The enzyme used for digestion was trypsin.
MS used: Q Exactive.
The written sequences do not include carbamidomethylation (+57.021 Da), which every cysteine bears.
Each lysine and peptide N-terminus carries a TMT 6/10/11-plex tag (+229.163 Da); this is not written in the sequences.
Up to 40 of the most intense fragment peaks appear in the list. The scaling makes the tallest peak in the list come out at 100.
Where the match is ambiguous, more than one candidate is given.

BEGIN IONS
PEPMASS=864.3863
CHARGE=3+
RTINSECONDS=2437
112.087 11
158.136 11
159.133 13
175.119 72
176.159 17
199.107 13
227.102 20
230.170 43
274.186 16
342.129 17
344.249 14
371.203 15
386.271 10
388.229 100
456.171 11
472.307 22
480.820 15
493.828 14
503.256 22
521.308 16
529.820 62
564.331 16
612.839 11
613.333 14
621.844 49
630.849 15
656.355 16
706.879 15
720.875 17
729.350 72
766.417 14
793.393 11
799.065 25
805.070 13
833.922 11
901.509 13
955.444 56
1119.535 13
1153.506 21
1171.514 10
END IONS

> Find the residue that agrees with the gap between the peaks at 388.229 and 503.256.
The gap equals 115.027 and corresponds to aspartate (D), which has a residue mass of 115.027.

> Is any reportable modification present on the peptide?
Yes - phosphorylation on S6 and phosphorylation on S8.

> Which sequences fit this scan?
RKAEDS[+79.9663]DS[+79.9663]EPEPEDNVR (very high)

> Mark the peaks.
- 112.087: Imm-R-NH3
- 175.119: y1
- 199.107: int EP-CO
- 227.102: int EP
- 230.170: tag ion
- 274.186: y2
- 342.129: int PED
- 371.203: y3-NH3
- 386.271: b1
- 388.229: y3
- 456.171: int PEDN
- 472.307: b4^2
- 503.256: y4
- 521.308: b5-NH3^2
- 529.820: b5^2
- 564.331: b6-H3PO4^2
- 621.844: b7-H3PO4^2
- 729.350: y6
- 955.444: y8
- 1153.506: y10-H3PO4

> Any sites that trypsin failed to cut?
2: after R1 and K2.

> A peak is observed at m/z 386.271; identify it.
For m/z 386.271, the assignment is b1: the first residue (R), charge 1+.

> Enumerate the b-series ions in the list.
b1, b4 and b5.

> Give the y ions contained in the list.
y1, y2, y3, y4, y6 and y8.